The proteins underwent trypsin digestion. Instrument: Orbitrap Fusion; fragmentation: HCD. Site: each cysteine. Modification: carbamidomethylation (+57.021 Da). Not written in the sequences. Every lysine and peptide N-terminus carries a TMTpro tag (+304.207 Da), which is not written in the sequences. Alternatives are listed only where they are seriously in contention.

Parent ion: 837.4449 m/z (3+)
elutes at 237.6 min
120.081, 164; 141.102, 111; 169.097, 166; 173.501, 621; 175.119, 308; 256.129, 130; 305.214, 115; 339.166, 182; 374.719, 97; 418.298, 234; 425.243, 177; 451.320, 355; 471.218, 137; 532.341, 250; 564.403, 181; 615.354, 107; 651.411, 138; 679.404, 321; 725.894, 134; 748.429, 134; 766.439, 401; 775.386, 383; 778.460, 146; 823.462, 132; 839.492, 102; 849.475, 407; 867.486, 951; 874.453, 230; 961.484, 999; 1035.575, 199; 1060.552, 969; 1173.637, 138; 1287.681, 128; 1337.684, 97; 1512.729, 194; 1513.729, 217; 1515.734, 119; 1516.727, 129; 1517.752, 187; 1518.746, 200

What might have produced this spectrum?
LNFSTPASTNIVSVCQAAGLR, probability 90%

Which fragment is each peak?
120.081 is imm. F, 141.102 is PA-CO internal, 169.097 is PA internal, 175.119 is y1, 256.129 is PAS internal, 305.214 is intact tag, 418.298 is b1, 471.218 is PASTN internal, 532.341 is b2, 615.354 is y6, 651.411 is a3, 679.404 is b3, 748.429 is b4-H2O, 766.439 is b4, 775.386 is y7, 839.492 is a5, 849.475 is b5-H2O, 867.486 is b5, 874.453 is y8, 961.484 is y9, 1035.575 is b7, 1060.552 is y10, 1173.637 is y11, 1287.681 is y12